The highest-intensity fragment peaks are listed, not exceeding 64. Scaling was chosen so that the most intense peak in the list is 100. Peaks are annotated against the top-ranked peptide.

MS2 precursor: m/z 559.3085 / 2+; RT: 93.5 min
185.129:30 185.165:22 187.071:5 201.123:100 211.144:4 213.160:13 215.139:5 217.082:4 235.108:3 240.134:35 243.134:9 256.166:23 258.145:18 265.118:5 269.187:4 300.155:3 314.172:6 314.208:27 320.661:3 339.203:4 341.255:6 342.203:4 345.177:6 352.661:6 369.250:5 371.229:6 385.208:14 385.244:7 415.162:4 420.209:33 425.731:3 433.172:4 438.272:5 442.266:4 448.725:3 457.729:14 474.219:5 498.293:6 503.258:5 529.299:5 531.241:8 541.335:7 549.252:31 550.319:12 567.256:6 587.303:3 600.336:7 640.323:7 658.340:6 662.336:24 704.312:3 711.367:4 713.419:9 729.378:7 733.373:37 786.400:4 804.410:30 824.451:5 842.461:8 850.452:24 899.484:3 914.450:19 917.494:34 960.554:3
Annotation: 420.209 [y4+], 549.252 [y5+ +E], 662.336 [y6+ +I], 733.373 [y7+ +A], 804.410 [y8+ +A], 917.494 [y9+ +L], 201.123 [b2+ +TV], 314.208 [b3+ +L], 385.244 [b4+ +A], 187.071 [y2-H2O+], 531.241 [y5-H2O+], 786.400 [y8-H2O+], 899.484 [y9-H2O+], 438.272 [b5-H2O+], 185.129 [internal LA], 185.165 [internal VL-CO], 213.160 [internal VL], 215.139 [internal IE-CO], 217.082 [internal SE], 240.134 [internal EK-H2O], 243.134 [internal IE], 256.166 [internal LAA], 258.145 [internal EK], 314.172 [internal AIE], 345.177 [internal EKS], 369.250 [internal LAAI], 371.229 [internal IEK], 385.208 [internal AAIE], 442.266 [internal AIEK], 474.219 [internal EKSE]
ID: TVLAAIEKSEG, probability 99%
PTMs: none
Share of listed intensity explained: 72%
Protein: Shikimate dehydrogenase (NADP(+)) (aroE, Q8KBH8)
Residues: 285-295
Taxon: Chlorobaculum tepidum
Precursor neutral mass: 1116.602 Da

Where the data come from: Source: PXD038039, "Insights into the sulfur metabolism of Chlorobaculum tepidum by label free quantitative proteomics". The biological material was derived from Chlorobaculum tepidum TLS. Sample conditions: material: whole cell lysate; time: 40 hours post incubation. Cleavage enzyme: trypsin. Fragmented using HCD.